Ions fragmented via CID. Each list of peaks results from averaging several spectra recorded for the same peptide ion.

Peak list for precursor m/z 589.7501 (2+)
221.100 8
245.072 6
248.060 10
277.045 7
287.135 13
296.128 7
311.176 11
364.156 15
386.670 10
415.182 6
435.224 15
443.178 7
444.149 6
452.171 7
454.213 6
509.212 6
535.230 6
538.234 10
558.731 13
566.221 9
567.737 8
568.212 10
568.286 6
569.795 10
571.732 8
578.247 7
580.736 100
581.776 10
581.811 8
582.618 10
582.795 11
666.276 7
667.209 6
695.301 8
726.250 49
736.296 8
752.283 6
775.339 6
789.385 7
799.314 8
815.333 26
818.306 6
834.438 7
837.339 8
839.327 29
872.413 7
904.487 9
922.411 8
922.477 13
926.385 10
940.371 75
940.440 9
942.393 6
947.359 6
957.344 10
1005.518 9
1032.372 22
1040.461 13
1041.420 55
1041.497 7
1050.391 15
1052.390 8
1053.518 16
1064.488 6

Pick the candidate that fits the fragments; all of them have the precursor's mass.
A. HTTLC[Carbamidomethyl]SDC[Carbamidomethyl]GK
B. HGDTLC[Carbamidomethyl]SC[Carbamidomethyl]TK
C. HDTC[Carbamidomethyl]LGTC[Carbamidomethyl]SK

A fits best. Matched b and y fragment ions: 8 for A, 2 for B and 3 for C.

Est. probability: 99%
Peak annotations:
mz,ion
221.100,b2-H2O+
364.156,y3+
435.224,b4-H2O+
566.221,y5+
580.736,prec-H2O++
726.250,y6+
815.333,b7+
839.327,y7+
940.371,y8+
957.344,b8-H2O+
1032.372,b9+
1041.420,y9+